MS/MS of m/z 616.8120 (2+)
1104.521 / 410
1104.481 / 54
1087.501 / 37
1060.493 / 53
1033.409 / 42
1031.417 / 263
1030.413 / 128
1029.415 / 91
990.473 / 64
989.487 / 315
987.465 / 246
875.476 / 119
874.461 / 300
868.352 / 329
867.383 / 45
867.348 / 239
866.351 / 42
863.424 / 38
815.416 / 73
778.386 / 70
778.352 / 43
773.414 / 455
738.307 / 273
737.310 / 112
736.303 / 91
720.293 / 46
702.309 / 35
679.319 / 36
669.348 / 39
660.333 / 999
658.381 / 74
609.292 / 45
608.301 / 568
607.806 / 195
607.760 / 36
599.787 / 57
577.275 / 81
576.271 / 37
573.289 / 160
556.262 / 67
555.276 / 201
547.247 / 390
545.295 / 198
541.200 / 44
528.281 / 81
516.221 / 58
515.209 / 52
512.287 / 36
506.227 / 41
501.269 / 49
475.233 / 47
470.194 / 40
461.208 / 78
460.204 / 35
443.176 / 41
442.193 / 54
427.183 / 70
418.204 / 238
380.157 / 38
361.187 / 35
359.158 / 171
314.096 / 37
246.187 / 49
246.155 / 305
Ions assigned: y2 at 246.155; y3 at 361.187; y4 at 418.204; y5 at 547.247; y6 at 660.333; y7 at 773.414; y8 at 874.461; y9 at 989.487; y10 at 1104.521; b3 at 359.158; b4 at 460.204; b5 at 573.289; b7 at 815.416; b9 at 987.465; y10-NH3 at 1087.501; b4-H2O at 442.193; b4-NH3 at 443.176; b5-H2O at 555.276; b5-NH3 at 556.262; b6-NH3 at 669.348; a5 at 545.295; parent-H2O²⁺ at 607.806; parent-NH3²⁺ at 608.301
Sequence: KDDTILEGDAR - 0.99
Chemical formula: C50H85N15O21; Monoisotopic mass: 1231.6044 Da; Matched intensity: 63%; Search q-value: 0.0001; Precursor neutral mass: 1231.609 Da; Order not shown by the fragments: A10-R11

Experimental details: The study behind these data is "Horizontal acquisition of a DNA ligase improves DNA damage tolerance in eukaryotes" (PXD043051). The sample analysed here came from Adineta vaga. Sample details: material: whole animal soluble protein extract. Proteins were proteolysed with trypsin. Spectra from timsTOF Pro.